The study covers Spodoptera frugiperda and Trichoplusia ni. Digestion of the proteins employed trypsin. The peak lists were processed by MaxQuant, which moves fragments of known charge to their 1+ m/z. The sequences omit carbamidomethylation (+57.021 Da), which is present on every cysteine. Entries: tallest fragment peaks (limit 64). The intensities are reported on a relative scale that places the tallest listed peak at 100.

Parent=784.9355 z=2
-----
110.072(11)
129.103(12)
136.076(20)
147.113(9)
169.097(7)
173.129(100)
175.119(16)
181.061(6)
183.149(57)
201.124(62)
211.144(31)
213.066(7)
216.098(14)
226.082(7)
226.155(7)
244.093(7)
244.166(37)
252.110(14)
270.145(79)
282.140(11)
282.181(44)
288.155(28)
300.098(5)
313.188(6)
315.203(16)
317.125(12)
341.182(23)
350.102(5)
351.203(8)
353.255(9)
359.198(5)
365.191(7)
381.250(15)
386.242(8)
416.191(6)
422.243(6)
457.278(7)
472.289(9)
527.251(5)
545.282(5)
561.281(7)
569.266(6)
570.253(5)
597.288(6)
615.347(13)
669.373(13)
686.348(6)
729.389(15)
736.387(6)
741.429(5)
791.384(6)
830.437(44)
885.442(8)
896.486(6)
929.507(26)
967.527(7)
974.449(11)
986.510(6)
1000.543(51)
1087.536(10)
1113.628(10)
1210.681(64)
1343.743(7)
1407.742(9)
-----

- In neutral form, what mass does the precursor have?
  Neutral mass: 1567.856 Da; formula: (m/z − 1.00728) × 2.

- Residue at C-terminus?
  Residue: lysine (K).

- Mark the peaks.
  y1 147.113 | y2 244.166 | y3 315.203 | y4 386.242 | y5 457.278 | y7 615.347 | y8 729.389 | y9 830.437 | y10 929.507 | y11 1000.543 | y12 1113.628 | y13 1210.681 | b2 201.124 | b3 288.155 | y1-H2O 129.103 | y2-H2O 226.155 | b3-H2O 270.145 | b4-H2O 341.182 | a2 173.129 | int. AP 169.097 | int. PI-CO 183.149 | int. PI 211.144 | int. TN 216.098 | int. API 282.181 | int. PIAV 381.250

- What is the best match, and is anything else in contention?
  SISAPIAVTNGTAAAPK - 99%

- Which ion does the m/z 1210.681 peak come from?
  m/z 1210.681 = y13; the last 13 residues (PIAVTNGTAAAPK), charge 1+.

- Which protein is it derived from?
  Protein kinase C and casein kinase substrate in neurons protein 1 isoform X1 (LOC118270919, A0A9R0DRU4, Spodoptera frugiperda), residues 419 to 435.

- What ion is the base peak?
  The signal at m/z 173.129 corresponds to a2, namely the first 2 residues (SI), charge 1+, minus CO.